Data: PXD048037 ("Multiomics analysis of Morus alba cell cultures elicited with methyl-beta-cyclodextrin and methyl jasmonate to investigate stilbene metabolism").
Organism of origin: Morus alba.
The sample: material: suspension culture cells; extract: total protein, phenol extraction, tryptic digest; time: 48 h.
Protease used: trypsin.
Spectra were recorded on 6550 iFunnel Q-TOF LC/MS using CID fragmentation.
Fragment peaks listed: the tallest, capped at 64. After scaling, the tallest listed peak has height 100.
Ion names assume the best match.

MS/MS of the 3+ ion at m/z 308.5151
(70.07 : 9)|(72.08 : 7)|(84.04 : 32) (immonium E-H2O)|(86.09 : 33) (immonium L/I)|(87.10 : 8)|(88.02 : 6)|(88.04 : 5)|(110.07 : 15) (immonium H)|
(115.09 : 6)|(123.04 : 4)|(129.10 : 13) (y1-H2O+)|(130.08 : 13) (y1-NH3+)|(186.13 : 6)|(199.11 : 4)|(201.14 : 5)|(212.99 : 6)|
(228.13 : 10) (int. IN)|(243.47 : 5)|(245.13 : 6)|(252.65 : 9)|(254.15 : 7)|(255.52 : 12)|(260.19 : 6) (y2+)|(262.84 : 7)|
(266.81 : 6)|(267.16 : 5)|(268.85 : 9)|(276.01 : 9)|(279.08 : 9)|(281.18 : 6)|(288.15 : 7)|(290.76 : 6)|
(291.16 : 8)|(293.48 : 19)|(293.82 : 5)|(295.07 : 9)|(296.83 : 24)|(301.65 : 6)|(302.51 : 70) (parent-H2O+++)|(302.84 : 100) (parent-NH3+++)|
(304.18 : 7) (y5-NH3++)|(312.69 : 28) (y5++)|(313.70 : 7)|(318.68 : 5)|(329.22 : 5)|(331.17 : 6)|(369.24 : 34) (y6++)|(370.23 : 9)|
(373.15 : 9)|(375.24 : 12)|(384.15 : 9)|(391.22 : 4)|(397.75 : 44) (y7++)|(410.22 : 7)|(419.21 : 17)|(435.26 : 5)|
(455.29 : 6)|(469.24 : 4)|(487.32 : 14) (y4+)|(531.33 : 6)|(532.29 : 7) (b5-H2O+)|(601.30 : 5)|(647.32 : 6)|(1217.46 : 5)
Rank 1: EGIHINLK (0.99)
Modifications: none
Mass error: -0.2 ppm
Share of listed intensity explained: 54%
Measured neutral mass: 922.523 Da
Residues whose order the peaks leave open: I5-N6, L7-K8